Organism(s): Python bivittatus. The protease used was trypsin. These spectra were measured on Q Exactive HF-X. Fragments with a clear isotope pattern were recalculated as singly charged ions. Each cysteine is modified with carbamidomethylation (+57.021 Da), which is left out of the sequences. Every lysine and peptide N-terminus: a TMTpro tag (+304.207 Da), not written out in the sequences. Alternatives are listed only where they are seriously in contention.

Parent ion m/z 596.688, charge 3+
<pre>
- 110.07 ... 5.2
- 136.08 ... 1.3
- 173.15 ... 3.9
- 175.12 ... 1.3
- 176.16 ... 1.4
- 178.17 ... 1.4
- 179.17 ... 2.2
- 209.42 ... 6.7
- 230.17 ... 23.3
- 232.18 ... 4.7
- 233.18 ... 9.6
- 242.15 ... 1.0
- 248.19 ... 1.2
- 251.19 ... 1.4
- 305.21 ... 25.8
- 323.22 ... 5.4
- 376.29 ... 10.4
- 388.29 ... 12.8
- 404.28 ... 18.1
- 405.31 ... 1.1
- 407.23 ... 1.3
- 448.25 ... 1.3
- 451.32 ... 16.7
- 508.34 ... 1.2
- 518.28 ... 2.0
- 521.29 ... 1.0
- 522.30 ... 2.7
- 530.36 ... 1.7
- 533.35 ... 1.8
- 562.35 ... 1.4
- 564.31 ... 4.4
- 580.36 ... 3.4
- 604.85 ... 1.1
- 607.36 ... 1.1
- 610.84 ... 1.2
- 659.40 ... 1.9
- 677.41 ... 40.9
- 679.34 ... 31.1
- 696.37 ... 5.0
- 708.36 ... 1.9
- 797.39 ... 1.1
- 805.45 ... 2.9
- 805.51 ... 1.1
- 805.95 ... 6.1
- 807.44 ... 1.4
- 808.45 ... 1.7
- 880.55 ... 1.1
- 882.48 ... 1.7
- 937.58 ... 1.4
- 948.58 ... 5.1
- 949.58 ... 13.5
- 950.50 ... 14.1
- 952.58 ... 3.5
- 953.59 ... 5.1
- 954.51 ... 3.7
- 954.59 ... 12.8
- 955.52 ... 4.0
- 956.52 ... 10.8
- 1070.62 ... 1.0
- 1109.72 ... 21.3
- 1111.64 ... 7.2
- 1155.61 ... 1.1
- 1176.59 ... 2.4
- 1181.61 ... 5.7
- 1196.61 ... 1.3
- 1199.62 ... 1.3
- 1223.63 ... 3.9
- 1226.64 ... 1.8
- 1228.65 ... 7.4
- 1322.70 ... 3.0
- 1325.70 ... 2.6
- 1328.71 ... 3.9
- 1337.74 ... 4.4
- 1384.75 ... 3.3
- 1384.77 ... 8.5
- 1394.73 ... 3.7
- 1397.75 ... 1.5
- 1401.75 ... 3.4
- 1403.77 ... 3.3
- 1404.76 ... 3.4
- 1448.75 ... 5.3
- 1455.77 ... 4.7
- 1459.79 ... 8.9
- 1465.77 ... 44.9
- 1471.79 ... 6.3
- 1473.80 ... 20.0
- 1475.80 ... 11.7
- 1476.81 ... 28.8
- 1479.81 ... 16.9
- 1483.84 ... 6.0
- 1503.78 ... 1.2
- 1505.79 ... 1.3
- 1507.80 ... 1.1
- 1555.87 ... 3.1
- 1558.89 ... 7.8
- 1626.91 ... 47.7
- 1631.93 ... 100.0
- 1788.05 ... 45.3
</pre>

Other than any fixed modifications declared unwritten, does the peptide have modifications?
The answer is no.

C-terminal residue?
Residue: lysine (K).

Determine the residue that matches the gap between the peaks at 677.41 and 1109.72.
Spacing 432.31 -> lysine (K) with a TMTpro tag, residue mass 432.30.

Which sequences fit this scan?
VCDKPEK
Conf.: confident, 99%

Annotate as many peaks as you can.
tag ion 305.21
a1 376.29
b1 404.28
y1 451.32
y2-H2O 562.35
b2 564.31
y2 580.36
b5^2 604.85
y3-H2O 659.40
y3 677.41
b3 679.34
int(CDK) 708.36
y4 1109.72
b4 1111.64
b6 1337.74
y6 1384.77
parent 1788.05

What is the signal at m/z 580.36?
Identity of m/z 580.36: y2 - the last 2 residues (EK), charge 1+.

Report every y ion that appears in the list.
y1, y2, y3, y4 and y6.